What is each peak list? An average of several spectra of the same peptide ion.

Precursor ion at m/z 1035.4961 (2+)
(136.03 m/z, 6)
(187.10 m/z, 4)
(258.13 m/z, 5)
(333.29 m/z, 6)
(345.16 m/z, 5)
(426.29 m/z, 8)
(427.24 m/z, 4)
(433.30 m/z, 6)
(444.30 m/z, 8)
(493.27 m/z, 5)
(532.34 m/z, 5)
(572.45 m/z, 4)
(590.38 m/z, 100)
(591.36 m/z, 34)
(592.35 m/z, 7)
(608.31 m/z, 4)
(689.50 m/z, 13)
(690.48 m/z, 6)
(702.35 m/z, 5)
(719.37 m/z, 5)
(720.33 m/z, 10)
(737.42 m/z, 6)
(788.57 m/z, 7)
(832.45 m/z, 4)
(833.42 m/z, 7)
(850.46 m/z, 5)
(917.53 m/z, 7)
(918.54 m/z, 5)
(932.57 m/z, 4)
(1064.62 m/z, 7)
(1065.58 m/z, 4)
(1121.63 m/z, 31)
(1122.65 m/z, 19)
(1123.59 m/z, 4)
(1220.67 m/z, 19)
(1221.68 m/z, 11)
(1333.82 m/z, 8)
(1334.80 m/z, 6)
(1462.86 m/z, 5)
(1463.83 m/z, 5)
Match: DANSGYEIVGFEVVPC[+57.0215]SVK
Probability correct: 99%
Modified residues: carbamidomethylation on C16
Theoretical neutral mass: 2068.9776 Da
Backbone bonds with an ion: 12 of 18
Assignments: 136.03 is imm(Y), 187.10 is b2, 333.29 is y3, 493.27 is y4, 572.45 is y5-H2O, 590.38 is y5, 591.36 is y5 iso1, 608.31 is b6, 689.50 is y6, 690.48 is y6 iso1, 719.37 is b7-H2O, 720.33 is b7-NH3, 737.42 is b7, 788.57 is y7, 832.45 is b8-H2O, 833.42 is b8-NH3, 850.46 is b8, 917.53 is y8, 918.54 is y8 iso1, 932.57 is b9-NH3, 1064.62 is y9, 1065.58 is y9 iso1, 1121.63 is y10, 1122.65 is y10 iso1, 1220.67 is y11, 1221.68 is y11 iso1, 1333.82 is y12, 1334.80 is y12 iso1

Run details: Taxon: Zea mays. Fragmented by HCD. The fragment scans are low resolution (about ±0.5 m/z).